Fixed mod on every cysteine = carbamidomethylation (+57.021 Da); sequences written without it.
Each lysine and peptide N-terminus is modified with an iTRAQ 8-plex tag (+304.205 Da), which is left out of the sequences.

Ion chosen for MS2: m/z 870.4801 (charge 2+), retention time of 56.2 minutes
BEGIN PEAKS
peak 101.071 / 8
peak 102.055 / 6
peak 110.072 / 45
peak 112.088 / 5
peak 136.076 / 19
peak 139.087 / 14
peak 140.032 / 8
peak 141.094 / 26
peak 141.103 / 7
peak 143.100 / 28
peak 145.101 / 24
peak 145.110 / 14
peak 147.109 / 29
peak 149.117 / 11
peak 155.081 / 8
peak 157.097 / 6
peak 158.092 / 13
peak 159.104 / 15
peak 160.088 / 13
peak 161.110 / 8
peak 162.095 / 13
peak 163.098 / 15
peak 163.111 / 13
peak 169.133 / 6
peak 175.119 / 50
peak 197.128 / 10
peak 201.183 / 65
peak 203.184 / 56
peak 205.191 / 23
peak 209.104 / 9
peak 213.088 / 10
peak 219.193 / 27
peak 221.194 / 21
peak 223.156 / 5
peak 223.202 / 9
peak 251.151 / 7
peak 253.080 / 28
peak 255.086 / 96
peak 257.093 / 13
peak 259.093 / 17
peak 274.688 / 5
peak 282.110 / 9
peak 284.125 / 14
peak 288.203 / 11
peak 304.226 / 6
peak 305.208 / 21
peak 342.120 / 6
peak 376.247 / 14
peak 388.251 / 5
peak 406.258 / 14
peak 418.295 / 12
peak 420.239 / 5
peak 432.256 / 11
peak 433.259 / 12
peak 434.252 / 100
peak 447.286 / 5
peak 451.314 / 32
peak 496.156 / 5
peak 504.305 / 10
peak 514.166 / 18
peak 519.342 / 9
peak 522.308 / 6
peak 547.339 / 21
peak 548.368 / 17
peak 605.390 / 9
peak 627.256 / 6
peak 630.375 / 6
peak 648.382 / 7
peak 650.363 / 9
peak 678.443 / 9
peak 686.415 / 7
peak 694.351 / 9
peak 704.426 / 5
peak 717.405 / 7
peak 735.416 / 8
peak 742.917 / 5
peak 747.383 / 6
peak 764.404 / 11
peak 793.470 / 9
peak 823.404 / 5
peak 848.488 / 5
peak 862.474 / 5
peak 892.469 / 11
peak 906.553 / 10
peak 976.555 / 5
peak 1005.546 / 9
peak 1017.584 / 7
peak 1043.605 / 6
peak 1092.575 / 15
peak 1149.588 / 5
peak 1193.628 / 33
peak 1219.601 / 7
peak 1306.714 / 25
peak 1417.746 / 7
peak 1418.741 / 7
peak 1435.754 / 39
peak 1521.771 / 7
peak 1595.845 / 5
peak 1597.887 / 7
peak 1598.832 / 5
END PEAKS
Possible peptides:
  EITSLQNSFQLR, 0.99
Formula: C69[13C]7H126N21[15N]O24 | Error: -3.7 ppm | Explained intensity: 28% | Bond coverage: 9 of 11 | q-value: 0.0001 | Protein: Sarcolemmal membrane-associated protein (SLMAP, Q14BN4) | Species: Homo sapiens | Measured neutral mass: 1738.946 Da
Peaks accounted for: 175.119 -> y1 +R; 288.203 -> y2 +L; 650.363 -> y5 +SFQ; 764.404 -> y6 +N; 892.469 -> y7 +Q; 1005.546 -> y8 +L; 1092.575 -> y9 +S; 1193.628 -> y10 +T; 1306.714 -> y11 +I; 434.252 -> b1 +E; 547.339 -> b2 +I; 648.382 -> b3 +T; 735.416 -> b4 +S; 976.555 -> b6 +LQ; 158.092 -> y1-NH3; 747.383 -> y6-NH3; 630.375 -> b3-H2O; 717.405 -> b4-H2O; 1435.754 -> b10-NH3; 406.258 -> a1; 519.342 -> a2; 101.071 -> imm. Q; 102.055 -> imm. E; 112.088 -> imm. R-NH3

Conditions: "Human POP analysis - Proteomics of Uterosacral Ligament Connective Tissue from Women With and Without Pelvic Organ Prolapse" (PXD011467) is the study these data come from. Sample origin: Homo sapiens. Protease: trypsin. Instrument: Q Exactive.